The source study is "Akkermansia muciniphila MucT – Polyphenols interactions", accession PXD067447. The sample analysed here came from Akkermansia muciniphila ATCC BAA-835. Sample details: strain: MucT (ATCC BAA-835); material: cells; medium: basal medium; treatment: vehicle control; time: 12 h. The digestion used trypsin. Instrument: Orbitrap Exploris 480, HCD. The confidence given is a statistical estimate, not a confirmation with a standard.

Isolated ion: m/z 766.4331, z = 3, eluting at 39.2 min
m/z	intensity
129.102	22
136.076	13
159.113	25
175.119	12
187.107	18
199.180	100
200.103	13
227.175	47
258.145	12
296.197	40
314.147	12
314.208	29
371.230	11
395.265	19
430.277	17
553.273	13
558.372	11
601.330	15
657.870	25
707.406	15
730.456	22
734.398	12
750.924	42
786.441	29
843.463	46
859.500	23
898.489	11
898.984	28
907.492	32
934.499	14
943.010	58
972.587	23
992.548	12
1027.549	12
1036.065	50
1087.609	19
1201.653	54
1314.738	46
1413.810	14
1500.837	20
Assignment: LISVAQNASVINDLETAKAALR
Conf.: 99%
Also possible: none close
Modifications: none | Molecular formula: C99H173N29O33 | Calculated monoisotopic mass: 2296.2751 Da | Mass error: +1.0 ppm | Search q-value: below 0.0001 | Protein: Probable transcriptional regulatory protein Amuc_0709 (Amuc_0709, B2UQ11) | Protein positions: 201-222 | Stretches of unproven order: T16-A17, A19-L21
Assignments:
- 159.11: SV-CO internal
- 175.12: y1
- 187.11: SV internal
- 199.18: a2
- 200.10: AQ internal
- 227.18: b2
- 258.15: SVA internal
- 296.20: b3-H2O
- 314.15: AQN internal
- 314.21: b3
- 371.23: ISVA internal
- 395.27: b4-H2O
- 430.28: y4
- 558.37: y5
- 601.33: y11++
- 657.87: y12++
- 707.41: y13++
- 730.46: y7
- 750.92: y14++
- 786.44: y15++
- 843.46: y16++
- 859.50: y8
- 898.49: y17-H2O++
- 898.98: y17-NH3++
- 907.49: y17++
- 943.01: y18++
- 972.59: y9
- 992.55: y19++
- 1027.55: y20-NH3++
- 1036.07: y20++
- 1087.61: y10
- 1201.65: y11
- 1314.74: y12
- 1413.81: y13
- 1500.84: y14